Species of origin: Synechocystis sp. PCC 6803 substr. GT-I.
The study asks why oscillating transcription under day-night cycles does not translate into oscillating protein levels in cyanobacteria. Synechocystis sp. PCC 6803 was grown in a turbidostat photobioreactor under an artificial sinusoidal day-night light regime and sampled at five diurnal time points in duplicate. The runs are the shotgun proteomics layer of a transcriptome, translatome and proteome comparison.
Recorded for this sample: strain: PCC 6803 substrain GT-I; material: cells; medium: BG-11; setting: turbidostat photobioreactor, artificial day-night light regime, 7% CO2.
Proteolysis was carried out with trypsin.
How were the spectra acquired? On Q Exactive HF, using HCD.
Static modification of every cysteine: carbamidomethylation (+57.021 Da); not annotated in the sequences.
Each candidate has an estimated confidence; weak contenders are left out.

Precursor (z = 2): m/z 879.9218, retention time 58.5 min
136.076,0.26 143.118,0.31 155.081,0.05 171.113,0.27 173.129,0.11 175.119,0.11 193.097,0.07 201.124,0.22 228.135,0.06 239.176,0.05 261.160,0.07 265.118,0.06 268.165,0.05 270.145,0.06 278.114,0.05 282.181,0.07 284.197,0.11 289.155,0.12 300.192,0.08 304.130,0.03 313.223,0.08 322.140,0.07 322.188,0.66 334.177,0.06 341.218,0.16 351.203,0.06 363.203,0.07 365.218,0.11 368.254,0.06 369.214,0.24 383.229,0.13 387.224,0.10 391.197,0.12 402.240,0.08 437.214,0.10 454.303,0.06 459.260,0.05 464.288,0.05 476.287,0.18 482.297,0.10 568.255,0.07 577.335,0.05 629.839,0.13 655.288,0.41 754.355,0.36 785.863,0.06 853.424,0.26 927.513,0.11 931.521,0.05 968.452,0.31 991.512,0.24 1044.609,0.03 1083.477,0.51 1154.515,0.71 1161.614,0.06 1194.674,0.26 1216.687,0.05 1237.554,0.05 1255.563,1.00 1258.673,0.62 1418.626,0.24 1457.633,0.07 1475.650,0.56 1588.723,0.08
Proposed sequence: GILGYTADDVVSMDFR
How sure: 99%
Mods: none; Calculated mass: 1757.8294 Da; Precursor mass error: -0.2 ppm; Bonds covered: 14 of 15; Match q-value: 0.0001; Protein: Glyceraldehyde-3-phosphate dehydrogenase 1 (gap1, P49433); Organism: Synechocystis sp.; Order not shown by the fragments: G1-I2
Annotated peaks:
136.076,0.26 [imm. Y] 143.118,0.31 [a2] 155.081,0.05 [n/a] 171.113,0.27 [b2] 173.129,0.11 [n/a] 175.119,0.11 [y1] 193.097,0.07 [n/a] 201.124,0.22 [n/a] 228.135,0.06 [n/a] 239.176,0.05 [n/a] 261.160,0.07 [n/a] 265.118,0.06 [int YT] 268.165,0.05 [n/a] 270.145,0.06 [n/a] 278.114,0.05 [n/a] 282.181,0.07 [n/a] 284.197,0.11 [b3] 289.155,0.12 [n/a] 300.192,0.08 [n/a] 304.130,0.03 [int GYT-18] 313.223,0.08 [a4] 322.140,0.07 [int GYT] 322.188,0.66 [y2] 334.177,0.06 [int LGY] 341.218,0.16 [b4] 351.203,0.06 [n/a] 363.203,0.07 [n/a] 365.218,0.11 [n/a] 368.254,0.06 [n/a] 369.214,0.24 [n/a] 383.229,0.13 [n/a] 387.224,0.10 [n/a] 391.197,0.12 [n/a] 402.240,0.08 [n/a] 437.214,0.10 [y3] 454.303,0.06 [n/a] 459.260,0.05 [n/a] 464.288,0.05 [n/a] 476.287,0.18 [n/a] 482.297,0.10 [n/a] 568.255,0.07 [y4] 577.335,0.05 [n/a] 629.839,0.13 [n/a] 655.288,0.41 [y5] 754.355,0.36 [y6] 785.863,0.06 [y14-18^2] 853.424,0.26 [y7] 927.513,0.11 [n/a] 931.521,0.05 [n/a] 968.452,0.31 [y8] 991.512,0.24 [n/a] 1044.609,0.03 [n/a] 1083.477,0.51 [y9] 1154.515,0.71 [y10] 1161.614,0.06 [n/a] 1194.674,0.26 [n/a] 1216.687,0.05 [n/a] 1237.554,0.05 [y11-18] 1255.563,1.00 [y11] 1258.673,0.62 [n/a] 1418.626,0.24 [y12] 1457.633,0.07 [y13-18] 1475.650,0.56 [y13] 1588.723,0.08 [y14]
Looks chimeric with: SLVSLPGLPAM(+15.99)ISEISK (2+, m/z 879.49): 201.124 b2, 300.192 b3, 387.224 b4, 991.512 y9, 1161.614 y11, 1258.673 y12